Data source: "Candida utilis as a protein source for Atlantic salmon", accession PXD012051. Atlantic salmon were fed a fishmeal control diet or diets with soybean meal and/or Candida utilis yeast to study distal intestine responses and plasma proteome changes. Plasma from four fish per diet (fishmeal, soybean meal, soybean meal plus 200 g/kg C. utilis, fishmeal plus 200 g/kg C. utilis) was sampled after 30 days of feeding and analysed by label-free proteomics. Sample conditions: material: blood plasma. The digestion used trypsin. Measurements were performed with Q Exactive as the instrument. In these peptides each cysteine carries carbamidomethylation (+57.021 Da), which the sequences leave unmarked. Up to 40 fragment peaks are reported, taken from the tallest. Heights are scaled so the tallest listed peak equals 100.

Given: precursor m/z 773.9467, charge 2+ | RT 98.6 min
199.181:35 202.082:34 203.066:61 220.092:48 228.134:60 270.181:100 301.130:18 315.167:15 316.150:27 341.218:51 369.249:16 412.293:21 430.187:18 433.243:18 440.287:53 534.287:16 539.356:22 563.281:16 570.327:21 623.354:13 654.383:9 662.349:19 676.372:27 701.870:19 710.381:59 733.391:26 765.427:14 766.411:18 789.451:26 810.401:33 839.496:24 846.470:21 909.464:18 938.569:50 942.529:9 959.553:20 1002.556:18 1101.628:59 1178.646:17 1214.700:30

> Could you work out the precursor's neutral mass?
1545.879 Da, obtained as 2 × (m/z − 1.00728).

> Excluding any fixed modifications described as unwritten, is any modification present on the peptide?
No reportable modification.

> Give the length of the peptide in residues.
It has 15 residues.

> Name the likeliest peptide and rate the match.
1) VGLVAVDKGVYILNS (confidence 99%)

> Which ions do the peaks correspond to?
202.082  y2-H2O
203.066  y2-NH3
220.092  y2
228.134  int(LN)
270.181  b3
315.167  y3-H2O
316.150  y3-NH3
341.218  int(ILN)
369.249  b4
412.293  a5
433.243  int(GVYI)
440.287  b5
539.356  b6
654.383  b7
839.496  b9
938.569  b10
1101.628  b11
1178.646  y11
1214.700  b12

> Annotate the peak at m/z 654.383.
It is b7 at m/z 654.383: the first 7 residues (VGLVAVD), charge 1+.

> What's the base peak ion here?
At m/z 270.181: b3, corresponding to the first 3 residues (VGL), charge 1+.

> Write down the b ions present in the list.
b3, b4, b5, b6, b7, b9, b10, b11 and b12.